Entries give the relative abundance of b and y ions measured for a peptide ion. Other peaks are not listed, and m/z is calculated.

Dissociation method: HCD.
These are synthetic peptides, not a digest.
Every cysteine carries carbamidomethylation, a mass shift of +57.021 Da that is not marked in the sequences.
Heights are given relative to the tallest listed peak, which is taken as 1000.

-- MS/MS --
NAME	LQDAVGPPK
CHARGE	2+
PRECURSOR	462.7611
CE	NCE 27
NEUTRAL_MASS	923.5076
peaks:
- 147.113|40 = y1+
- 242.150|310 = b2+
- 244.166|40 = y2+
- 341.218|140 = y3+
- 357.177|60 = b3+
- 398.240|270 = y4+
- 406.219|100 = y8++
- 428.214|30 = b4+
- 497.308|90 = y5+
- 527.282|10 = b5+
- 568.345|120 = y6+
- 584.304|10 = b6+
- 683.372|1000 = y7+
- 811.431|190 = y8+

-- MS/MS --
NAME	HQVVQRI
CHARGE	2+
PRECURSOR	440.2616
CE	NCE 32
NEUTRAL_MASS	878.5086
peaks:
- 132.102|10 = y1+
- 258.169|10 = y4++
- 266.125|380 = b2+
- 288.203|40 = y2+
- 365.193|70 = b3+
- 374.714|60 = b6++
- 416.262|90 = y3+
- 464.262|40 = b4+
- 515.330|270 = y4+
- 592.320|20 = b5+
- 614.398|910 = y5+
- 742.457|1000 = y6+

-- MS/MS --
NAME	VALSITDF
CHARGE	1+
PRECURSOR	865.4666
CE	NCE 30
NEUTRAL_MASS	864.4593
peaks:
- 166.086|178 = y1+
- 171.113|578 = b2+
- 281.113|244 = y2+
- 284.197|533 = b3+
- 371.229|1000 = b4+
- 382.161|333 = y3+
- 484.313|67 = b5+
- 495.245|111 = y4+
- 700.388|111 = b7+

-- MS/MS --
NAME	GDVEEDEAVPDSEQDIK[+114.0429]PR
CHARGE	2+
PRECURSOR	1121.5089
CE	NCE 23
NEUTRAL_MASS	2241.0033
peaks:
- 272.172|80 = y2+
- 401.167|10 = b4+
- 514.310|70 = y3+
- 530.209|20 = b5+
- 627.394|20 = y4+
- 645.236|30 = b6+
- 742.421|10 = y5+
- 774.279|30 = b7+
- 845.316|200 = b8+
- 870.479|20 = y6+
- 921.429|20 = y15++
- 944.384|470 = b9+
- 985.951|10 = y16++
- 999.522|10 = y7+
- 1035.485|20 = y17++
- 1086.554|30 = y8+
- 1201.581|10 = y9+
- 1298.634|1000 = y10+
- 1397.702|80 = y11+
- 1468.739|40 = y12+
- 1597.782|10 = y13+
- 1728.708|10 = b16+

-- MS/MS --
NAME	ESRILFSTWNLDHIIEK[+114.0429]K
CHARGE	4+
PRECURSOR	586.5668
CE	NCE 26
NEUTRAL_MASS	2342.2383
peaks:
- 147.113|50 = y1+
- 373.713|60 = b6++
- 389.251|100 = y2+
- 417.229|60 = b7++
- 441.264|70 = y6++
- 467.753|40 = b8++
- 470.589|170 = y10+++
- 486.267|60 = b4+
- 498.777|70 = y7++
- 504.272|190 = y11+++
- 518.293|60 = y3+
- 533.283|50 = y12+++
- 533.935|40 = b13+++
- 555.319|220 = y8++
- 582.305|160 = y13+++
- 599.351|400 = b5+
- 612.341|890 = y9++
- 617.814|60 = b10++
- 631.377|130 = y4+
- 705.380|1000 = y10++
- 746.420|190 = b6+
- 755.904|630 = y11++
- 799.420|840 = y12++
- 800.399|220 = b13++
- 833.452|130 = b7+
- 872.954|190 = y13++
- 934.499|210 = b8+
- 996.547|70 = y7+

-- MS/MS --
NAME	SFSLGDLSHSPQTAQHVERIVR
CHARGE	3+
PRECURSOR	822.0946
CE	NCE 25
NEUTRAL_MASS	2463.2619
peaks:
- 175.119|200 = y1+
- 235.108|100 = b2+
- 322.140|200 = b3+
- 717.402|200 = y12++
- 760.918|300 = y13++
- 829.448|700 = y14++
- 872.964|500 = y15++
- 929.506|500 = y16++
- 944.447|100 = b9+
- 987.019|300 = y17++
- 1015.530|1000 = y18++
- 1115.588|500 = y20++
- 1145.582|100 = b21++

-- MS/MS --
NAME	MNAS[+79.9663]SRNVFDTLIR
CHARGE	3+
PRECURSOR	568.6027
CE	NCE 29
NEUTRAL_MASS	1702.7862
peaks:
- 175.119|180 = y1+
- 246.091|230 = b2+
- 288.203|70 = y2+
- 401.287|80 = y3+
- 421.155|50 = b7++
- 502.335|450 = y4+
- 610.841|200 = y10++
- 617.362|600 = y5+
- 764.430|1000 = y6+
- 786.880|200 = y13++
- 841.302|50 = b7+
- 863.499|220 = y7+
- 977.541|80 = y8+

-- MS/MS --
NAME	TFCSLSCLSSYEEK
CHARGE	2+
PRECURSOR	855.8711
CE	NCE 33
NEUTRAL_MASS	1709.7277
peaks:
- 147.113|110 = y1+
- 249.123|560 = b2+
- 276.155|240 = y2+
- 405.198|210 = y3+
- 409.154|200 = b3+
- 496.186|70 = b4+
- 508.224|20 = y8++
- 568.261|260 = y4+
- 609.270|20 = b5+
- 655.293|360 = y5+
- 696.302|20 = b6+
- 731.813|30 = y12++
- 742.325|600 = y6+
- 855.409|400 = y7+
- 1015.440|400 = y8+
- 1102.472|1000 = y9+
- 1215.556|270 = y10+
- 1302.588|450 = y11+
- 1462.619|270 = y12+

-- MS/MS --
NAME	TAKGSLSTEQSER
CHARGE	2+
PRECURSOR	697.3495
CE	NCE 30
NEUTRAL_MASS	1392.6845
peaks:
- 173.092|60 = b2+
- 175.119|70 = y1+
- 301.187|60 = b3+
- 358.208|100 = b4+
- 391.194|60 = y3+
- 445.241|90 = b5+
- 519.252|70 = y4+
- 558.325|100 = b6+
- 611.307|1000 = y11++
- 645.357|10 = b7+
- 646.826|110 = y12++
- 648.295|50 = y5+
- 749.342|120 = y6+
- 836.374|360 = y7+
- 949.458|180 = y8+
- 1036.491|190 = y9+
- 1093.512|860 = y10+
- 1219.580|10 = b12+
- 1221.607|70 = y11+

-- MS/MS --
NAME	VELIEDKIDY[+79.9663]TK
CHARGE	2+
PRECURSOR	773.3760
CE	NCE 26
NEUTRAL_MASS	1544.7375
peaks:
- 147.113|140 = y1+
- 229.118|480 = b2+
- 248.160|130 = y2+
- 342.202|550 = b3+
- 455.286|140 = b4+
- 491.190|180 = y3+
- 546.236|40 = y8++
- 584.329|40 = b5+
- 602.779|230 = y9++
- 606.217|150 = y4+
- 659.321|1000 = y10++
- 699.356|30 = b6+
- 719.301|140 = y5+
- 723.842|260 = y11++
- 847.396|230 = y6+
- 940.535|110 = b8+
- 962.423|260 = y7+
- 1055.562|150 = b9+
- 1091.466|440 = y8+
- 1204.550|330 = y9+
- 1317.634|140 = y10+
- 1399.639|40 = b11+